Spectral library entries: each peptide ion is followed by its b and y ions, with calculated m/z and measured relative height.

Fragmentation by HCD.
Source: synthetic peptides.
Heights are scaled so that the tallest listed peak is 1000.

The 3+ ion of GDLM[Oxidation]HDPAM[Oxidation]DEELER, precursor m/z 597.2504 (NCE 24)
173.056 45 b2
175.119 90 y1
286.140 30 b3
304.162 119 y2
391.661 90 b7 2+
395.682 75 y6 2+
417.246 254 y3
427.179 492 b8 2+
433.175 30 b4
469.200 657 y7 2+
500.697 567 b9 2+
546.288 507 y4
553.245 388 y9 2+
558.210 299 b10 2+
610.759 30 y10 2+
622.732 194 b11 2+
675.331 239 y5
679.288 75 y11 2+
685.261 284 b6
687.253 134 b12 2+
743.795 45 b13 2+
752.806 164 y12 2+
782.314 15 b7
790.358 1000 y6
809.348 104 y13 2+
853.351 433 b8
937.393 492 y7
1000.386 90 b9
1105.483 30 y9
1115.413 15 b10

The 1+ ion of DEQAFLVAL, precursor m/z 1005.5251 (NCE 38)
132.102 10 y1
203.139 40 y2
245.077 440 b2
373.135 1000 b3
444.173 890 b4
591.241 120 b5
704.325 30 b6

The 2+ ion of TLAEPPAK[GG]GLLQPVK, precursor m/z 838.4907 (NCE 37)
147.113 270 y1
215.139 1000 b2
246.181 80 y2
286.176 430 b3
343.234 650 y3
415.219 50 b4
471.293 50 y4
582.859 260 y10 2+
584.377 70 y5
631.385 540 y11 2+
697.461 50 y6
754.482 230 y7
996.620 80 y8
1067.657 60 y9
1164.710 270 y10
1261.763 510 y11
1461.842 30 y13